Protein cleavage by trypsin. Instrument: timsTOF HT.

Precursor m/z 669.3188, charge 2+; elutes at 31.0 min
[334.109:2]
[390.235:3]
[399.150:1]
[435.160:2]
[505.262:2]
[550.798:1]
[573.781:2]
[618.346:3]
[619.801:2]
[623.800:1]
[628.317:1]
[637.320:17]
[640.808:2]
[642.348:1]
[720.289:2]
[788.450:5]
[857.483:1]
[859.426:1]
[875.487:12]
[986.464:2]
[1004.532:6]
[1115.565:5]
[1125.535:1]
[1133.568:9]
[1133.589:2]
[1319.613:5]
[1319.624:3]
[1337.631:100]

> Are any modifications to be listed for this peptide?
Yes (oxidation on M2).

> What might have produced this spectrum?
GM(+15.99)EESGLIDKDK
Chance of being right: 0.99

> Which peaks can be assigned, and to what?
b3 334.109
y3 390.235
b4-64 399.150
y4 505.262
y5 618.346
prec-64^2 637.320
y11^2 640.808
b7 720.289
y7 788.450
y8-18 857.483
y8 875.487
y9 1004.532
y10-18 1115.565
y10 1133.568
prec 1337.631

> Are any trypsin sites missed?
Uncut after K10; total 1.

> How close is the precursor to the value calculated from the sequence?
Calc. m/z 669.3163, error +3.7 ppm.

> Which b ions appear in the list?
b3 and b7.

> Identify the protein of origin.
Internal (Core) protein (A0A6M4B765, Pseudomonas phage), residues 339 to 350.